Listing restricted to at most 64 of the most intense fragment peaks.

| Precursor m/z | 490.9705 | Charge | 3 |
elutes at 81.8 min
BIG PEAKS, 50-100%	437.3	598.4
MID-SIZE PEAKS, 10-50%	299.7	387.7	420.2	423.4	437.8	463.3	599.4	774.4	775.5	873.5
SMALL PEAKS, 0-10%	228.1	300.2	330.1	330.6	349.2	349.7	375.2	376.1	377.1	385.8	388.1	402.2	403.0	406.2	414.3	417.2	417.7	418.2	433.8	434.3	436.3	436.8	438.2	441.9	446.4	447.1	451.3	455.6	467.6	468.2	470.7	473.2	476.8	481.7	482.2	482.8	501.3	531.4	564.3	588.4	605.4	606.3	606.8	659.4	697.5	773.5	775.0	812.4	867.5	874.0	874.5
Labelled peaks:
* 402.2 = y3 +NLR
* 501.3 = y4 +V
* 598.4 = y5 +P
* 299.7 = y5++
* 349.2 = y6++ +V
* 531.4 = b2 +(+304.21)-LL
* 588.4 = b3 +G
* 659.4 = b4 +A
* 774.4 = b5 +D
* 387.7 = b5++
* 873.5 = b6 +V
* 437.3 = b6++
* 476.8 = b7-H2O++
* 599.4 = y5 iso1
Sequence: (+304.21)-LLGADVPVNLR, probability 99%
Modified residues: a TMTpro tag on the N-terminus; Molecular formula: C60[13C]7H116N16[15N]2O18; Calculated mass: 1469.8891 Da; Explained intensity: 67%; Bond coverage: 7 of 10; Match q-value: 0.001; Source protein: Malate dehydrogenase (mdh, A0A291QDZ5); Order not fixed by the main ion series: L1-L2, N9-R11

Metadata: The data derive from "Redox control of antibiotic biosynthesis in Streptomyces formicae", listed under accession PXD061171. The sample was sourced from Streptomyces formicae. Experimental condition: material: whole-cell biomass; medium: SFM agar; time: 5 days growth. Peptides were generated by digestion with trypsin. Setup: Orbitrap Eclipse, CID. Fragment m/z values are accurate only to about 0.5.